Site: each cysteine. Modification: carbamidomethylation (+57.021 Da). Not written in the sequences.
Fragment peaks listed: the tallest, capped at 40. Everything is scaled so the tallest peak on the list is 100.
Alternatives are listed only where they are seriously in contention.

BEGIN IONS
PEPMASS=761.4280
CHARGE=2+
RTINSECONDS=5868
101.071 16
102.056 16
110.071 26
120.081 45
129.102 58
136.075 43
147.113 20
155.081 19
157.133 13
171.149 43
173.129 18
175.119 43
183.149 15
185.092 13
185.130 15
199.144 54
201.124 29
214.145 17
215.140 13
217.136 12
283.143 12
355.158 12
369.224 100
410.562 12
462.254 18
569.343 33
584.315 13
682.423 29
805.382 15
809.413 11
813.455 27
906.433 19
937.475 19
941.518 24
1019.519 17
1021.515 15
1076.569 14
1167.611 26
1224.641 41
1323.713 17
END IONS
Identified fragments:
| m/z | ion |
|---|---|
| 101.071 | Q immonium |
| 102.056 | E immonium |
| 155.081 | int(GP) |
| 171.149 | a2 |
| 173.129 | int(TV-28) |
| 175.119 | y1 |
| 199.144 | b2 |
| 201.124 | int(TV) |
| 215.140 | int(IT) |
| 369.224 | y3 |
| 462.254 | y8-18^2 |
| 569.343 | y5 |
| 584.315 | y10^2 |
| 682.423 | y6 |
| 813.455 | y7 |
| 941.518 | y8 |
| 1167.611 | y10 |
| 1224.641 | y11 |
| 1323.713 | y12 |
Leading candidate: VVVGPEQMITVPPR
Confidence: 99%
Other contenders: none
Modifications: none | Share of listed intensity explained: 58% | Residues whose order the peaks leave open: P5-E6, T10-V11

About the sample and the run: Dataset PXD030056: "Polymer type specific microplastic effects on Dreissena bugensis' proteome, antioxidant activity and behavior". The sample was sourced from Dreissena rostriformis bugensis. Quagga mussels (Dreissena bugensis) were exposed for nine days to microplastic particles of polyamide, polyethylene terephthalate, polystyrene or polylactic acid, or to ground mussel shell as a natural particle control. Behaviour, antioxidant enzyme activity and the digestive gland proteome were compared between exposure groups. Sample conditions: material: digestive gland. The sample was digested using trypsin. Acquisition was done on Q Exactive HF-X.